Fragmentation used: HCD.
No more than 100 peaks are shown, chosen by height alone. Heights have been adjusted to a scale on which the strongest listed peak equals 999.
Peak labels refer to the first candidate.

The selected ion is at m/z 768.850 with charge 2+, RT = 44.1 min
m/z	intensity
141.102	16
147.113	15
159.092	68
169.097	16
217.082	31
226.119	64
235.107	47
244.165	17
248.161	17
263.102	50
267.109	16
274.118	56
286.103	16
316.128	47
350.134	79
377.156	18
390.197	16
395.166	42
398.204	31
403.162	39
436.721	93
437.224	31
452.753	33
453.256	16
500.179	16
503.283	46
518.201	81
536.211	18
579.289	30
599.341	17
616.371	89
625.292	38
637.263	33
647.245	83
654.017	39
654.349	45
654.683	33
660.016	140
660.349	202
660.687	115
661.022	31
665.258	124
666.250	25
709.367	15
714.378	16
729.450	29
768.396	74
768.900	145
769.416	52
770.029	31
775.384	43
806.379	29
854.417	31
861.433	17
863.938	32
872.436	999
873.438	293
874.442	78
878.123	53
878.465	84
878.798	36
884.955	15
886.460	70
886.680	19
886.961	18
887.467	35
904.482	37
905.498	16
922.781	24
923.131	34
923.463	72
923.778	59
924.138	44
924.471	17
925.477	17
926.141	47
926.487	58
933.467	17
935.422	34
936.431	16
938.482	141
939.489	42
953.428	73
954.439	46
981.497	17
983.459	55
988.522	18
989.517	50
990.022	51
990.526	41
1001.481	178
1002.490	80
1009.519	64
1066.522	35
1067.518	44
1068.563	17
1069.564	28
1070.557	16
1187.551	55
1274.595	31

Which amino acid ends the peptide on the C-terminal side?
Lysine, i.e. K.

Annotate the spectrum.
y1 +K 147.113
y2 +T 248.161
y7 775.384
y8 +P 872.436
y8(2+) 436.721
y9 +E 1001.481
y10 +W 1187.551
y11 +S 1274.595
b2 +DF 263.102
b3 +S 350.134
b4 +W 536.211
b5 +E 665.258
y8-H2O 854.417
y9-H2O 983.459
b4-H2O 518.201
b5-H2O 647.245
a2 235.107
a5 637.263
internal-SW 274.118
internal-WE 316.128
internal-SWE 403.162
Imm-W 159.092
y8(2+) iso1 437.224
y8 iso1 873.438
y8 iso2 874.442
y9 iso1 1002.490

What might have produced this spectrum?
DFSWEPPTEAETK, 0.90